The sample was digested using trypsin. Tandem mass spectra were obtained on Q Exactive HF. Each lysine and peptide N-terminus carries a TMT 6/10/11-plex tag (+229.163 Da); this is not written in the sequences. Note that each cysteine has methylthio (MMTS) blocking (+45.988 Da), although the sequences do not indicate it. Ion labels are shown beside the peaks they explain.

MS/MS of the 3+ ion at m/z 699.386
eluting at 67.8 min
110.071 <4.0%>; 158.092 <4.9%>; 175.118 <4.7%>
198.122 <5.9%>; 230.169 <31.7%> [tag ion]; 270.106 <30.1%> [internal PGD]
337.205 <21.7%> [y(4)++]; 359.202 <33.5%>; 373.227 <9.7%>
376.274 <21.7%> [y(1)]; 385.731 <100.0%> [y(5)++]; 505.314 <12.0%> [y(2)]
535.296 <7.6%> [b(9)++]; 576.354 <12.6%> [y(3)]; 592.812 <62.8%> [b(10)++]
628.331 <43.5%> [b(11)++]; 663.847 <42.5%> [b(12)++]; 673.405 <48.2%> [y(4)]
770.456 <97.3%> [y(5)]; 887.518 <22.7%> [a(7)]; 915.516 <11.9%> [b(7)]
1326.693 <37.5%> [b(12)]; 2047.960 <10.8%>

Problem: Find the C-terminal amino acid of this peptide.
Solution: Lysine, symbol K.

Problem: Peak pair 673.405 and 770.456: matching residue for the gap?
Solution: The observed gap, 97.051, agrees with the residue mass of proline (P), 97.053.

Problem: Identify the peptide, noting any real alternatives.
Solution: RQSATAAPGDAAPPAEK - 0.99

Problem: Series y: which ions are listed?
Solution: y1, y2, y3, y4 and y5.

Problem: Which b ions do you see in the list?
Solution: b7, b9, b10, b11 and b12.